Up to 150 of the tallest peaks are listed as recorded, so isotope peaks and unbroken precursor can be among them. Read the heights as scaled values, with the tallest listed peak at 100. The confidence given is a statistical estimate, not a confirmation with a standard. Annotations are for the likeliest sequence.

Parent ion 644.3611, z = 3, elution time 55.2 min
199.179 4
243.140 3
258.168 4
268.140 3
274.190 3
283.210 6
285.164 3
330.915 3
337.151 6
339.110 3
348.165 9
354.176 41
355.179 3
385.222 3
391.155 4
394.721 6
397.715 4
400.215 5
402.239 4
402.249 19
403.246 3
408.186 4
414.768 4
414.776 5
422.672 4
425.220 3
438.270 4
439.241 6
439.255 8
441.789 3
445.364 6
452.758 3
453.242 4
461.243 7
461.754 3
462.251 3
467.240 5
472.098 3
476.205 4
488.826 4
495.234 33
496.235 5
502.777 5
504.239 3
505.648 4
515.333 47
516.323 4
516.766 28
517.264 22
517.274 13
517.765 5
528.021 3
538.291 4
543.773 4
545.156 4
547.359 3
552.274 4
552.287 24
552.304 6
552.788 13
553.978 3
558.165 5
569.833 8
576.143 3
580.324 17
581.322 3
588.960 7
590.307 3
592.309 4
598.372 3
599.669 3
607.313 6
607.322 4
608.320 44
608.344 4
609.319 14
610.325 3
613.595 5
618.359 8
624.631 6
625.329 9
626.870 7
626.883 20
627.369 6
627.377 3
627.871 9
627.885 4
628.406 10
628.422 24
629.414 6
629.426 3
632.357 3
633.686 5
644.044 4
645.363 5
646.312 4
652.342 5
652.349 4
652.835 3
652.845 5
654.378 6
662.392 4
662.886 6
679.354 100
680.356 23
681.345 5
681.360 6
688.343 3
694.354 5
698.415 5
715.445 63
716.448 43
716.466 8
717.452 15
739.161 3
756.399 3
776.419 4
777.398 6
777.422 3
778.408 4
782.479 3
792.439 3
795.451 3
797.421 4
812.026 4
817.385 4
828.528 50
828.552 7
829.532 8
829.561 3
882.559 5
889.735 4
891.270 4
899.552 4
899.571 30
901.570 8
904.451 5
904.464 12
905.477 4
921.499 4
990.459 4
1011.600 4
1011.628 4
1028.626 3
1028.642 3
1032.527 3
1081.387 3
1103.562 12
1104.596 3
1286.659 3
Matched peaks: y2 (274.190), y3 (402.249), y4 (515.333), y4^2 (258.168), y5 (628.422), y6 (715.445), y7 (828.528), y7^2 (414.768), y8 (899.571), y11^2 (626.870), y12^2 (662.392), b3 (348.165), b4 (495.234), b5 (608.320), b6 (679.354), b8 (904.464), b9 (1032.527), b9^2 (516.766), b10 (1103.562), b10^2 (552.287), b12^2 (652.342), y3-NH3 (385.222), y6-NH3 (698.415), y10-NH3^2 (569.833), y11-NH3^2 (618.359), b5-H2O (590.307), b10-NH3^2 (543.773), b12-NH3 (1286.659), a4 (467.240), a5 (580.324), int QR (285.164), int PQQ (354.176), int PQQALS (625.329), int PQQ iso1 (355.179), b4 iso1 (496.235), b9^2 iso1 (517.264), b9^2 iso2 (517.765), b10^2 iso1 (552.788), a5 iso1 (581.322), b5 iso1 (609.319), b5 iso2 (610.325), y11^2 iso1 (627.369), y11^2 iso1 (627.377), y5 iso1 (629.426), b12^2 iso1 (652.845), b6 iso1 (680.356), b6 iso2 (681.360), y6 iso1 (716.448), y6 iso2 (717.452), y7 iso1 (829.532)
Peptide call: (-17.03)-QHVFLAPQQALSLLQRV, probability 0.90
Mods: cyclisation to pyroglutamate on the N-terminus
Elemental formula: C89H143N25O23
Intensity explained: 64%
Backbone bonds with an ion: 12 of 16
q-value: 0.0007
Protein: Prothrombin (F2, P19221)
Position in protein: 25-41
Protein's organism: Mus musculus
Neutral mass: 1930.061 Da

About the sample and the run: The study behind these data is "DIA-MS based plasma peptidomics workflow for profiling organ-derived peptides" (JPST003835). Species sampled: Mus musculus. Experimental condition: material: plasma; extract: endogenous peptide extract. Measurement was carried out with no protease digestion. Note that the instrument was timsTOF HT.